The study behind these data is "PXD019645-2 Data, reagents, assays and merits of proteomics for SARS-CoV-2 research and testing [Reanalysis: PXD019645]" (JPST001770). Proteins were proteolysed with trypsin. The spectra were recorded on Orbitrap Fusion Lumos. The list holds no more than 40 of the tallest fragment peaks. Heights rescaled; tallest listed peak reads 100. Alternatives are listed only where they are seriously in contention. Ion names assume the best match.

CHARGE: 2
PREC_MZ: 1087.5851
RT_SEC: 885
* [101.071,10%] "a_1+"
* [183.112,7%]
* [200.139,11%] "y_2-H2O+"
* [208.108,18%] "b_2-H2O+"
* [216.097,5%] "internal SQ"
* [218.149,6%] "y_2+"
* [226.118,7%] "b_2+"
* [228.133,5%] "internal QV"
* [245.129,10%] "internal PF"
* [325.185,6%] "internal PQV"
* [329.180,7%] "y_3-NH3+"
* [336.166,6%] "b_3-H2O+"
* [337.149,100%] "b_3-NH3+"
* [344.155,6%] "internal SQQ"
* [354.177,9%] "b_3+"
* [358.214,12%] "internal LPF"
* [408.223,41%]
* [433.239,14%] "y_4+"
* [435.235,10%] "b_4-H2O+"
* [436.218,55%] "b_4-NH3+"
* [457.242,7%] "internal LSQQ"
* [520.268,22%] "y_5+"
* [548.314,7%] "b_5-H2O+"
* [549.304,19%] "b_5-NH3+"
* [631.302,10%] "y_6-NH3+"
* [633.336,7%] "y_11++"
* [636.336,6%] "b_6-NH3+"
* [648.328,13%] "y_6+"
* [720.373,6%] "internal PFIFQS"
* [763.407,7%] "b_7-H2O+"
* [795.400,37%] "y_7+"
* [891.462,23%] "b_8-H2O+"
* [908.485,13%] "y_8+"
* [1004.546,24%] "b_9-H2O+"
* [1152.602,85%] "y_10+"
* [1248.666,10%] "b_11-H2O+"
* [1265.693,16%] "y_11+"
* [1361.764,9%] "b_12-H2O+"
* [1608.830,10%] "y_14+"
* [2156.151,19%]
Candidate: QPQVLSQQLPFIFQSSQAK 0.99
Elemental formula: C99H156N26O29 | Calculated mass: 2173.1532 Da | Error: +1.1 ppm | Matched intensity: 90% | Bonds covered: 11 of 18 | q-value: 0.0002 | Residues whose order the peaks leave open: Q1-P2, V4-L5, S6-Q8, P10-F11, S16-Q17, A18-K19